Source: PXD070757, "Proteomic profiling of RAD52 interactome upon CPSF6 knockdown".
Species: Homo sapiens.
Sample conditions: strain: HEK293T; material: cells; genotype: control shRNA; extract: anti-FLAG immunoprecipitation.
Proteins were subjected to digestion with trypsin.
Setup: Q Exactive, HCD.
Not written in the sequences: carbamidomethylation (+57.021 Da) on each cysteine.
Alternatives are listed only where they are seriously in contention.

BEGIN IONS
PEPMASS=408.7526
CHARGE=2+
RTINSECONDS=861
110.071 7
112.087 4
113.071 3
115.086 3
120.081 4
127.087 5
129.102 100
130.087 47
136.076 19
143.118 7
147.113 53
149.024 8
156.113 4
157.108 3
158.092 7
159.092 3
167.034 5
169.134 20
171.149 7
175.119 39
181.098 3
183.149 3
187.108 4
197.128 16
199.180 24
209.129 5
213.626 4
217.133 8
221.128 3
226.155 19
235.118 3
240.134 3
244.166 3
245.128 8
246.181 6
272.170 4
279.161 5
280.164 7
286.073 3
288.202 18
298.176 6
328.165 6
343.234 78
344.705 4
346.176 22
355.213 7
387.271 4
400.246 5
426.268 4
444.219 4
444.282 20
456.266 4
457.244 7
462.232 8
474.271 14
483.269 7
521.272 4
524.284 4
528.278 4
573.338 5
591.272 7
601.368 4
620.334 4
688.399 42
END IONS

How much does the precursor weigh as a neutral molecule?
Mass (neutral) 815.491 Da, computed as (m/z − 1.00728) × 2.

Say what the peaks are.
147.113	y1 +K
246.181	y2 +V
343.234	y3 +P
444.282	y4 +T
688.399	y6 +PF
344.705	y6²⁺
226.155	b2 +KP
474.271	b4 +FT
129.102	y1-H2O
130.087	y1-NH3
426.268	y4-H2O
573.338	y5-H2O
209.129	b2-NH3
355.213	b3-H2O
457.244	b4-NH3
169.134	PV-CO internal
197.128	PV internal
217.133	PF-CO internal
245.128	PF internal
280.164	TPV-H2O internal
298.176	TPV internal
328.165	PFT-H2O internal
346.176	PFT internal
120.081	imm(F)

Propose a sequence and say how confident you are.
  KPFTPVK (near certain, 99%)